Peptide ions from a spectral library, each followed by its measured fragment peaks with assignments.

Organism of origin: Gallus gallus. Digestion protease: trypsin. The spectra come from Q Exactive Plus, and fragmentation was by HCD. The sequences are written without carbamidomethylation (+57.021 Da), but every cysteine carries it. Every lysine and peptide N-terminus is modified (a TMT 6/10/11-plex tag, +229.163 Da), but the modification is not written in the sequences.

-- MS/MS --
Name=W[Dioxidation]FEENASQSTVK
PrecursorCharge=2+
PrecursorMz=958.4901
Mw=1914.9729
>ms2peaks
(100.622,8)
(106.494,10)
(106.500,19)
(113.262,8)
(132.282,8)
(151.435,8)
(175.157,12)
(176.160,14)
(188.159,9)
(189.690,8)
(230.170,98) [intact tag]
(238.209,7)
(273.212,39)
(351.886,8)
(376.276,77) [y1]
(448.239,100) [b1]
(475.342,16) [y2]
(567.308,14) [a2]
(568.344,10)
(576.395,18) [y3]
(595.310,16) [b2]
(663.423,32) [y4]
(724.350,27) [b3]
(791.485,13) [y5]
(808.677,11)
(853.398,18) [b4]
(878.514,27) [y6]
(936.480,18)
(949.483,61) [precursor-H2O++]
(967.438,20) [b5]
(1010.480,11) [a6]
(1038.468,19) [b6]
(1063.590,16) [y8]
(1192.639,18) [y9]
(1253.553,14) [b8]
(1321.673,16) [y10]
(1441.681,11)
(1468.747,51) [y11]
(1686.819,12)
(1741.836,13)
(1758.847,24)
(1759.877,15)
Chance of being right: 90%